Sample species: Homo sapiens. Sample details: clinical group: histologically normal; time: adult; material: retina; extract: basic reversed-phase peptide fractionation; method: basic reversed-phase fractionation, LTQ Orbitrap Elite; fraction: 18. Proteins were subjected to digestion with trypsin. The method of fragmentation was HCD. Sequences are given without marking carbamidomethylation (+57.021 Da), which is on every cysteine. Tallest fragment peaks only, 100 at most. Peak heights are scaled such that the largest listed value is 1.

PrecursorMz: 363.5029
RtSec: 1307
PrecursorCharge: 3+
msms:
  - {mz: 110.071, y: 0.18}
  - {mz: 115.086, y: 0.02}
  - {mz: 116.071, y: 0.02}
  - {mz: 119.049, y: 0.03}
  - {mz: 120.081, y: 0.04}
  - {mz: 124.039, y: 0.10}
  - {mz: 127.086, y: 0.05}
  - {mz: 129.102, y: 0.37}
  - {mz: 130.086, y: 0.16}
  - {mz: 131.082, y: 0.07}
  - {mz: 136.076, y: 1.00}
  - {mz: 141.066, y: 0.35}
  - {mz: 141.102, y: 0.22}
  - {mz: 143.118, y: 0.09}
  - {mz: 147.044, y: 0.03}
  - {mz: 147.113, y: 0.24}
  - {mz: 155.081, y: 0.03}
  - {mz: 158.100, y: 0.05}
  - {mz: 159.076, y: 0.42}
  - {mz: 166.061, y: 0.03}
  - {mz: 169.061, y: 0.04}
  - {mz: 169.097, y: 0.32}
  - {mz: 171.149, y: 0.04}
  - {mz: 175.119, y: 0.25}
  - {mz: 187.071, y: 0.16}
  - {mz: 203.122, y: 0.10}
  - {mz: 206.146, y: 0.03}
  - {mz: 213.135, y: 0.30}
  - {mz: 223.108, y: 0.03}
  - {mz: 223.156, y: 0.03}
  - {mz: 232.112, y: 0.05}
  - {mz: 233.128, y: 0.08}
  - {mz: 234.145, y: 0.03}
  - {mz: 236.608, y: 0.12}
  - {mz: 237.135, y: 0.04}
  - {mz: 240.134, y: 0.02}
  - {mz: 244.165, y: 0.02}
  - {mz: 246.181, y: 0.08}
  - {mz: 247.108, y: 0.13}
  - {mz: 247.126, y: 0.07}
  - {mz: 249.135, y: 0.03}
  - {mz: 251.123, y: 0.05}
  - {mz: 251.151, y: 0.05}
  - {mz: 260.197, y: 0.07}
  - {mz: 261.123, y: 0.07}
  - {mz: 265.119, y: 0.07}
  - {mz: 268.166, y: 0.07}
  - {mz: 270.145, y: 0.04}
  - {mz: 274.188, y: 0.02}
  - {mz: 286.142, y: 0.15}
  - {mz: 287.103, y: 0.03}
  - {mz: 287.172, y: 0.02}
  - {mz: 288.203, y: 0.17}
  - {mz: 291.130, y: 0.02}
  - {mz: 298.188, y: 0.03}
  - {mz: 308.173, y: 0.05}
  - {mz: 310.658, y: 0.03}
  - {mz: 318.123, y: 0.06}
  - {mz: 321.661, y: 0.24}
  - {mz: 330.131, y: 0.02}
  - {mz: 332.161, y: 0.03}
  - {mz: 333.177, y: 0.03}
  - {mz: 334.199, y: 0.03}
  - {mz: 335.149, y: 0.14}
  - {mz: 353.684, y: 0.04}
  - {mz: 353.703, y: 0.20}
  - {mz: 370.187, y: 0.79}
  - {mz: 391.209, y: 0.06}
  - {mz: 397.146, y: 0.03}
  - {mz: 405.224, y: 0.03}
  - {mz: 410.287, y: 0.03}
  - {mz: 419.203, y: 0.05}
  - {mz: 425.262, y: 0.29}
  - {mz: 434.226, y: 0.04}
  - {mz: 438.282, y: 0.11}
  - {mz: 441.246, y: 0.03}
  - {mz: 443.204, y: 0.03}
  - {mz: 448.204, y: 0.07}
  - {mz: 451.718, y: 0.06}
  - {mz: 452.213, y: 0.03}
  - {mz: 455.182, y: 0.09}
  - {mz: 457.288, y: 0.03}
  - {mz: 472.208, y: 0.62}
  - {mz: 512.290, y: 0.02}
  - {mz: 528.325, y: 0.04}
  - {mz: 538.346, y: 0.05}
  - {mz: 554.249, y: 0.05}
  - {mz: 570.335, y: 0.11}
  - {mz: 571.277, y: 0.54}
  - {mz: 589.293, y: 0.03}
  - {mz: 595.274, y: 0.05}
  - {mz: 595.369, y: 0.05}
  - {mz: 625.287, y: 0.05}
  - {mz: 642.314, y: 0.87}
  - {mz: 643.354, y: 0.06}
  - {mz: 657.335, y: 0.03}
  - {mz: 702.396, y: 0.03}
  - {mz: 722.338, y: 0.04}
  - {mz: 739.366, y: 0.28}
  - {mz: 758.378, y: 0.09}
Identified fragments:
- 175.119: y_1
- 335.149: y_2
- 472.208: y_3
- 236.608: y_3 2+
- 571.277: y_4
- 286.142: y_4 2+
- 642.314: y_5
- 321.661: y_5 2+
- 739.366: y_6
- 370.187: y_6 2+
- 247.126: y_6 3+
- 451.718: y_7 2+
- 187.071: b_2
- 318.123: y_2-NH3
- 455.182: y_3-NH3
- 554.249: y_4-NH3
- 625.287: y_5-NH3
- 722.338: y_6-NH3
- 443.204: y_7-NH3 2+
- 169.061: b_2-H2O
- 159.076: a_2
- 141.102: internal PA-CO
- 169.097: internal PA
- 233.128: internal YP-CO
- 237.135: internal VH
- 261.123: internal YP
- 268.166: internal PAV
- 308.173: internal AVH
- 332.161: internal YPA
- 405.224: internal PAVH
- 110.071: imm. H
- 136.076: imm. Y
Proposed sequence: GEYPAVHCR (very strong)
Calculated mass: 1087.4869 Da; Species: Homo sapiens; Precursor neutral mass: 1087.487 Da; Stretches of unproven order: G1-E2